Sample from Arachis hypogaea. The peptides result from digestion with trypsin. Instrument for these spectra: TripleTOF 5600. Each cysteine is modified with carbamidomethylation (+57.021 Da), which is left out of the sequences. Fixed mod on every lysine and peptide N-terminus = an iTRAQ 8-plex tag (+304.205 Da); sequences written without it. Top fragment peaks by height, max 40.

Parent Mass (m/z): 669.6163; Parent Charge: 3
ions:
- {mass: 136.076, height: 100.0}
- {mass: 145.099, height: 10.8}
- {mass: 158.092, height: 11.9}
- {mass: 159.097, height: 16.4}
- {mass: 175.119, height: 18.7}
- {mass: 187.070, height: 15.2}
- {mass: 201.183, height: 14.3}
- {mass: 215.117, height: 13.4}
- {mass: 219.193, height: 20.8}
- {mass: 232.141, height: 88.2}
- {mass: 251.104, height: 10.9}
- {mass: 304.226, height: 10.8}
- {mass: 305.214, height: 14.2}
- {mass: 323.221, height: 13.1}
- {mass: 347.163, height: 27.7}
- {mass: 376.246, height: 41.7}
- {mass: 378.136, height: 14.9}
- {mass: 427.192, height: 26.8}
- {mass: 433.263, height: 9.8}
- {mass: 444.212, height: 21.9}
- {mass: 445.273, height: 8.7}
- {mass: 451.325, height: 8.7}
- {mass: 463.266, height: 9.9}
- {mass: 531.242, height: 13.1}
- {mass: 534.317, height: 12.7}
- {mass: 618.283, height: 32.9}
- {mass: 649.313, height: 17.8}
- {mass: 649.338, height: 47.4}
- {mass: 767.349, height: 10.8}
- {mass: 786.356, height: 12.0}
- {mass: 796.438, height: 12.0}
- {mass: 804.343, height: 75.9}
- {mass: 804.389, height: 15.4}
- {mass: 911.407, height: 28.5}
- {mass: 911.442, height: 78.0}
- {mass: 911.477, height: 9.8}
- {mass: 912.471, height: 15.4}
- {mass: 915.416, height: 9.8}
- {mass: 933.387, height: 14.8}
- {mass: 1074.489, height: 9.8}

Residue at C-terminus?
It is arginine (R).

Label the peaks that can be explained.
immonium Y (136.08), y2 (232.14), b6 (911.44), y8 (804.34), b4 (649.34), b1 (376.25), y6 (618.28), y3 (347.16), y4-NH3 (427.19), y4 (444.21), y1 (175.12), int. AD (187.07), y9 (933.39), whole tag (305.21), y2-NH3 (215.12), y5 (531.24), b3 (534.32), b5 (796.44), y8-H2O (786.36), y1-NH3 (158.09), b2 (463.27), b7 (1074.49), b2-H2O (445.27)

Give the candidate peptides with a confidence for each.
1. ASADFDYEGESSPN[+0.9840]GR | 0.99

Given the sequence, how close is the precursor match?
The expected m/z is 669.6342, making the error -26.7 ppm.

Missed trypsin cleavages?
No site was missed.

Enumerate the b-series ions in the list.
b1, b2, b3, b4, b5, b6 and b7.